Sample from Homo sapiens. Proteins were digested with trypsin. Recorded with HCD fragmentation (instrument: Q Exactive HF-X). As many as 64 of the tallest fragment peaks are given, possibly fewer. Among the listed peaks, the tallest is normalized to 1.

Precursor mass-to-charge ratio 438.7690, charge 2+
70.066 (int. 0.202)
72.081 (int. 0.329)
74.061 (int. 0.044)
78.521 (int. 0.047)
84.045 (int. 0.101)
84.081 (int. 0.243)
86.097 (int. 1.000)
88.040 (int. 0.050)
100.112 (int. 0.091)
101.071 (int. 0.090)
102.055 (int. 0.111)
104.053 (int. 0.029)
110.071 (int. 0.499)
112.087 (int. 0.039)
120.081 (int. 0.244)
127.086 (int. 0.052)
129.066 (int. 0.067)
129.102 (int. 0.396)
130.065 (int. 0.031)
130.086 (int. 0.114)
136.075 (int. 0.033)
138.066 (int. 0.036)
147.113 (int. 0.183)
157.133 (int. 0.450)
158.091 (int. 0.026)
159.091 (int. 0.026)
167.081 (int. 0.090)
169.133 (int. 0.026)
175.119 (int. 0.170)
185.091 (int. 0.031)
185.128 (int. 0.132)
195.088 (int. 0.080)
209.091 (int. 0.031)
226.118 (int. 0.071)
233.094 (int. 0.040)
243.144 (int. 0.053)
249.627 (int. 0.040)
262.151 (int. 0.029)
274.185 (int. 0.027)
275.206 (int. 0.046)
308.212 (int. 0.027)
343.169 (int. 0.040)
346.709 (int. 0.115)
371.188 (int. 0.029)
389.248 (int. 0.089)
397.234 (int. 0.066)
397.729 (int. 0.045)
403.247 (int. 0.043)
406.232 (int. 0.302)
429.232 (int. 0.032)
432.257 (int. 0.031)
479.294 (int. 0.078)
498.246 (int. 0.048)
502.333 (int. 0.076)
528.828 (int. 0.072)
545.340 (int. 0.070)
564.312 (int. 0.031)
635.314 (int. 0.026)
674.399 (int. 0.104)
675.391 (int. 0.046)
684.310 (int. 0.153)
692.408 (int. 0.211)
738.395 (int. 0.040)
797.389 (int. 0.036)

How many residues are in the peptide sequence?
Its length is 7 residues.

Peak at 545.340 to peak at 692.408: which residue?
Observed 147.068, residue mass 147.068, matched to phenylalanine (F).

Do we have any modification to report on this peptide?
None.

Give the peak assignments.
- y1, 147.113
- y3, 432.257
- y4, 545.340
- y5, 692.408
- y5²⁺, 346.709
- y6²⁺, 403.247
- b2, 185.128
- y1-H2O, 129.102
- y1-NH3, 130.086
- y5-H2O, 674.399
- a2, 157.133
- imm E-H2O, 84.045
- imm K-NH3, 84.081
- imm L/I, 86.097
- imm E, 102.055
- imm R-NH3, 112.087
- imm F, 120.081

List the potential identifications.
ALFIREK, probability 90%

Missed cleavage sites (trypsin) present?
n = 1; after R5.

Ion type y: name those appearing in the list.
y1, y3, y4, y5 and y6.

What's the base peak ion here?
m/z 86.097, ion imm L/I, the immonium ion of leucine or isoleucine.

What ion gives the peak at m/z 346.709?
For m/z 346.709, the assignment is y5²⁺: the last 5 residues (FIREK), charge 2+.